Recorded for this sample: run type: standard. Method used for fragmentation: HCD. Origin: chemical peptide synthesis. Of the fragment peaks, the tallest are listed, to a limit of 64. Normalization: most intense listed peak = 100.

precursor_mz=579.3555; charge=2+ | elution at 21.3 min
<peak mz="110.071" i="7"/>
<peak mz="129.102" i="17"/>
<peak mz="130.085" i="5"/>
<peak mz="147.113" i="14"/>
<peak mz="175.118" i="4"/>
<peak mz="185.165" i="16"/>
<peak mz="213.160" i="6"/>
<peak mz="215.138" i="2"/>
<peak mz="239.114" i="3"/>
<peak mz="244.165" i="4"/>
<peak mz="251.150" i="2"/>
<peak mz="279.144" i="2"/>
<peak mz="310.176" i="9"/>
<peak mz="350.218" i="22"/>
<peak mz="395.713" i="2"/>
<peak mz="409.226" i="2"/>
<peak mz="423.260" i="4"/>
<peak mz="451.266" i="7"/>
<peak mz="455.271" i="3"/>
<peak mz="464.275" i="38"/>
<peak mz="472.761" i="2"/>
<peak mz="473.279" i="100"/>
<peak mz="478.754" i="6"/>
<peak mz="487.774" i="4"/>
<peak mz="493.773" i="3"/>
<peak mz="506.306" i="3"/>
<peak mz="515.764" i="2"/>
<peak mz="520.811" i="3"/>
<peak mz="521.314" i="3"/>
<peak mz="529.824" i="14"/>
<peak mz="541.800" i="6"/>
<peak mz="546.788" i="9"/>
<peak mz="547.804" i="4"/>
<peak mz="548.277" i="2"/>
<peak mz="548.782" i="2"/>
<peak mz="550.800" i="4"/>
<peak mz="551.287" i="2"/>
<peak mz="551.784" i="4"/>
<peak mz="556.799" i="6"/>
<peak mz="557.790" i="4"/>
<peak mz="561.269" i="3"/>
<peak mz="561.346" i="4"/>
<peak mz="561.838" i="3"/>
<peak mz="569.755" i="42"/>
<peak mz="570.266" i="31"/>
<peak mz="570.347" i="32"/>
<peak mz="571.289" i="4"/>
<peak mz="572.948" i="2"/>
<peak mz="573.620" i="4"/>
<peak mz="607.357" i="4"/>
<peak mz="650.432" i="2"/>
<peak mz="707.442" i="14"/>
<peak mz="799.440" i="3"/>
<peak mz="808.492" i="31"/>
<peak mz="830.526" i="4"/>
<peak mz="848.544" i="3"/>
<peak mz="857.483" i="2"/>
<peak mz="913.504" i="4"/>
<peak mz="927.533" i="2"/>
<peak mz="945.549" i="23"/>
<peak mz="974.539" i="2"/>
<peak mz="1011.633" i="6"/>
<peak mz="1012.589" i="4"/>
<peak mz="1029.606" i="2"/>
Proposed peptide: VIHTGVKLYK
Estimated probability: 99%
Mods: none
Chemical formula: C55H92N14O13
Monoisotopic mass: 1156.6968 Da
Backbone bonds with an ion: 8 of 9
Order not shown by the fragments: G5-V6
Explained peaks: 147.11 y1, 310.18 y2, 423.26 y3, 707.44 y6, 808.49 y7, 945.55 y8, 473.28 y8²⁺, 529.82 y9²⁺, 213.16 b2, 350.22 b3, 451.27 b4, 607.36 b6, 506.31 b9²⁺, 129.10 y1-H2O, 130.09 y1-NH3, 927.53 y8-H2O, 464.28 y8-H2O²⁺, 520.81 y9-H2O²⁺, 830.53 b8-H2O, 185.17 a2, 570.35 parent-H2O²⁺, 239.11 int HT, 251.15 int IH, 110.07 immonium H, 521.31 y9-H2O²⁺ 13C